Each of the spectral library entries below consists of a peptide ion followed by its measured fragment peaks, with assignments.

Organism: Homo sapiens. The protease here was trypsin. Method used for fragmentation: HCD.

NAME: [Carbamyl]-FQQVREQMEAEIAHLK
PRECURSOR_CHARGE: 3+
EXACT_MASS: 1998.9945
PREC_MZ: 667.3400
#peak_mz,Rel. Int.,Annotation
147.113,13.8,y1
163.087,61.5,a1
165.102,25.3,
191.082,24.7,b1
209.104,8.8,internal-AH
240.134,31.3,
251.150,20.6,internal-HL
257.124,12.6,internal-QQ
258.145,19.1,
260.197,27.4,y2
276.134,47.0,
319.140,22.9,b2
322.187,15.7,internal-IAH
329.182,13.3,
382.210,11.9,
397.255,42.6,y3
404.191,14.9,
414.211,9.4,internal-REQ
430.302,10.1,
447.196,10.5,b3
458.734,12.1,
468.292,48.5,y4
513.281,9.3,internal-QVRE
522.265,11.9,
581.378,43.5,y5
597.978,12.8,
635.350,13.2,
641.336,21.3,
658.421,16.1,
702.370,10.3,b5
710.421,47.6,y6
711.841,11.3,
727.874,35.8,y12^2
746.414,10.0,
752.369,9.4,
768.387,12.2,
768.893,14.9,y13-17^2
777.408,51.3,y13^2
781.457,91.1,y7
821.478,58.1,
831.411,14.6,b6
832.423,24.8,
832.930,32.6,y14-17^2
841.438,100.0,y14^2
888.449,11.7,
892.498,11.5,
896.956,35.3,y15-17^2
901.419,10.4,
905.471,48.6,y15^2
910.499,55.8,y8
916.464,12.0,
934.565,44.1,
942.441,15.7,b7-17
959.470,43.8,b7
1005.602,57.7,
1041.541,31.9,y9
1058.495,9.6,
1073.488,8.8,b8-17
1076.635,31.8,
1090.516,15.8,b8
1101.503,9.1,
1219.557,12.3,b9
1285.634,18.0,
1413.686,11.4,
END
Match confidence: 99%

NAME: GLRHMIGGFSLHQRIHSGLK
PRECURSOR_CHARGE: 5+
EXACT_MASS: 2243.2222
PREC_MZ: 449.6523
#peak_mz,Rel. Int.,Annotation
183.113,18.1,
185.165,65.6,
200.140,13.6,
201.123,27.0,
213.159,27.8,
217.137,20.4,
218.643,20.4,
228.134,12.3,internal-IGG
229.118,22.7,
232.640,17.5,b4^2
260.162,43.6,
260.196,15.6,y2
298.160,19.4,b5^2
327.214,35.7,b3
340.705,35.7,
375.134,15.9,
395.228,12.4,
404.250,20.1,y4
411.725,13.7,b8^2
428.772,39.5,
441.761,37.5,
464.273,100.0,b4
469.780,22.0,y8^2
471.262,15.7,
485.262,12.0,b9^2
485.753,27.2,
494.758,61.0,
508.312,14.3,
512.952,33.1,y14^3
518.288,12.0,
519.770,26.2,b10-18^2
528.775,13.9,b10^2
530.301,12.9,
537.823,15.5,
538.318,70.0,
551.302,18.8,
556.324,16.8,
567.315,19.4,a5
571.284,15.1,
594.864,69.7,
595.319,50.6,b5
596.309,19.3,
606.816,14.0,
615.328,16.4,
636.382,18.2,y6-18
638.368,47.1,y11^2
639.351,17.2,
639.840,12.1,
642.387,12.0,
668.345,77.3,
669.337,46.2,
670.349,29.6,
672.842,23.0,
681.875,15.3,
688.382,19.2,
696.378,13.0,
725.438,12.5,
738.360,37.1,
738.865,43.1,
740.411,12.0,y13^2
760.417,13.4,y14-17^2
768.924,48.5,y14^2
783.370,99.6,
988.508,18.7,
END
Match confidence: 99%

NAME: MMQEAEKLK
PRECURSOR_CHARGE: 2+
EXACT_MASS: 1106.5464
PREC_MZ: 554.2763
#peak_mz,Rel. Int.,Annotation
129.102,51.2,y1-18
130.085,17.7,y1-17
142.068,30.3,
147.112,23.6,y1
149.073,3.2,
175.118,3.0,
187.089,100.0,
190.071,14.7,
201.086,10.5,internal-EA
212.101,3.8,
235.069,3.0,
235.092,63.1,a2
237.087,3.1,
240.095,4.5,internal-QE-18
240.132,9.1,internal-EK-18
241.079,3.7,
242.185,10.7,y2-18
243.078,2.9,
258.107,10.1,internal-QE
258.143,3.0,internal-EK
260.105,14.6,internal-MQ
260.195,15.3,y2
263.087,18.6,b2
312.116,4.6,internal-EAE-18
330.128,2.9,internal-EAE
370.277,10.3,y3-18
388.289,26.3,y3
389.145,3.7,internal-MQE
391.145,10.0,b3
405.226,14.3,
414.231,25.4,y7-18^2
414.726,44.0,y7-17^2
423.238,3.5,y7^2
424.251,5.0,
440.169,9.9,
440.221,3.1,
441.160,3.3,
442.263,12.7,internal-AEKL
462.235,3.5,
471.240,4.0,
471.736,3.5,
488.755,17.1,y8^2
517.332,11.9,y4
520.184,3.0,b4
568.271,6.6,
571.219,3.6,
571.307,10.5,
588.367,45.0,y5
663.339,8.7,
664.331,9.9,
681.364,3.9,
682.343,17.1,
683.328,6.6,
699.395,22.4,y6-18
700.374,3.4,y6-17
717.410,57.0,y6
810.437,3.9,
812.391,2.9,
827.451,23.3,y7-18
828.442,66.6,y7-17
830.422,10.4,
845.467,36.4,y7
961.437,4.5,b8
976.503,25.7,y8
END
Match confidence: 99%

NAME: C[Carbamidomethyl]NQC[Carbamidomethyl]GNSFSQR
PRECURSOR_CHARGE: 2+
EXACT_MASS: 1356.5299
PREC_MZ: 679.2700
#peak_mz,Rel. Int.,Annotation
114.877,4.3,
122.238,5.1,
133.043,42.6,a1
149.555,4.8,
150.781,5.0,
165.508,4.6,
175.118,11.4,y1
184.071,8.9,
198.573,55.1,
198.582,12.0,
213.032,4.6,
230.059,29.7,
231.123,4.8,
240.896,5.5,
258.054,27.1,b2-17
275.080,40.2,b2
292.106,9.4,
303.178,6.7,y2
303.304,8.4,
354.134,4.8,
369.086,6.9,
373.183,5.0,y3-17
386.112,23.3,b3-17
390.207,32.8,y3
403.140,41.2,b3
406.169,5.2,internal-GNSF
418.218,20.8,
436.231,7.3,
443.131,5.0,
502.719,5.6,
533.242,8.1,
533.733,7.3,
537.276,21.9,y4
551.256,100.0,
624.311,33.8,y5
644.313,8.0,
661.343,15.8,
662.325,72.3,
673.639,5.5,
738.350,10.3,y6
795.373,83.7,y7
855.423,5.5,
917.399,7.3,
938.375,6.9,y8-17
955.401,92.6,y8
1066.434,25.5,y9-17
1083.460,40.2,y9
1190.080,7.5,
1208.467,10.1,
END
Match confidence: 99%